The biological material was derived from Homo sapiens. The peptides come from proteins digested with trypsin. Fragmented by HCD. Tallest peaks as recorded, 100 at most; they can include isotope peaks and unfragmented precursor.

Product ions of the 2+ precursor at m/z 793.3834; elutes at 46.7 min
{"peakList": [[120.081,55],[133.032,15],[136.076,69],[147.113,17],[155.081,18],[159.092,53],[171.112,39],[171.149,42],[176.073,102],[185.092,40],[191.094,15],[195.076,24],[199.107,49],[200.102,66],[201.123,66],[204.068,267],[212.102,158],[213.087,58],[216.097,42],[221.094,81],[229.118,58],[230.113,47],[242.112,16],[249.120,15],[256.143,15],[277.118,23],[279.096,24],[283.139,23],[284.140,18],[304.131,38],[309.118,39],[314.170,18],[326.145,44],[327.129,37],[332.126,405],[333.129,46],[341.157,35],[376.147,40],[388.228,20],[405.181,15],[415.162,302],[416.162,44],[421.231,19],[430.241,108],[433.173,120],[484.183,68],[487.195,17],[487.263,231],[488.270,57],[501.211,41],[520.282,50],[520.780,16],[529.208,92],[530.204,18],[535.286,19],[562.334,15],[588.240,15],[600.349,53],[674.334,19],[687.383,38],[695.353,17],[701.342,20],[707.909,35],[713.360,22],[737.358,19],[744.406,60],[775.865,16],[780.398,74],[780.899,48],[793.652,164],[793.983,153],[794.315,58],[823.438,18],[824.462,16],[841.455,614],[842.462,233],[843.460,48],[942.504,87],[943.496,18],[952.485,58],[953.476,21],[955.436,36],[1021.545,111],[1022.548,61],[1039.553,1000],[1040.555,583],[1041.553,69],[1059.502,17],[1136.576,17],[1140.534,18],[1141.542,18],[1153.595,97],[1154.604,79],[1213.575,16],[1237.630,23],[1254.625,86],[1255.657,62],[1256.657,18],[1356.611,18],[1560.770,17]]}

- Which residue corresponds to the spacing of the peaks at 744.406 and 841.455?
  Between the peaks lies a gap of 97.049, matching proline (P), for which the residue mass is 97.053.

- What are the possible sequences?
  MAQ[+0.9840]TNPTPGSLGPWK (99%)

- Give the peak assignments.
  147.11,y1
155.08,PG internal
159.09,immonium W
171.11,LG internal
199.11,PT internal
201.12,SL internal
212.10,NP internal
216.10,TN internal
242.11,PGS internal
256.14,PW-CO internal
284.14,PW internal
304.13,a3
332.13,b3
333.13,b3 M+1
341.16,GPW internal
405.18,a4
415.16,b4-H2O
416.16,b4-H2O M+1
421.23,y8++
430.24,y3
433.17,b4
487.26,y4
488.27,y4 M+1
520.28,y10++
520.78,y10++ M+1
529.21,b5-H2O
600.35,y5
687.38,y6
744.41,y7
823.44,y8-H2O
841.46,y8
842.46,y8 M+1
843.46,y8 M+2
942.50,y9
1021.55,y10-H2O
1022.55,y10-H2O M+1
1039.55,y10
1040.56,y10 M+1
1041.55,y10 M+2
1136.58,y11-NH3
1153.60,y11
1154.60,y11 M+1
1237.63,y12-NH3
1254.63,y12

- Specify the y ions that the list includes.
  y1, y3, y4, y5, y6, y7, y8, y9, y10, y11 and y12.

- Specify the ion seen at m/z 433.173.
  That's b4 at m/z 433.173, in other words the first 4 residues (MAQT), charge 1+.

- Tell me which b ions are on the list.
  b3 and b4.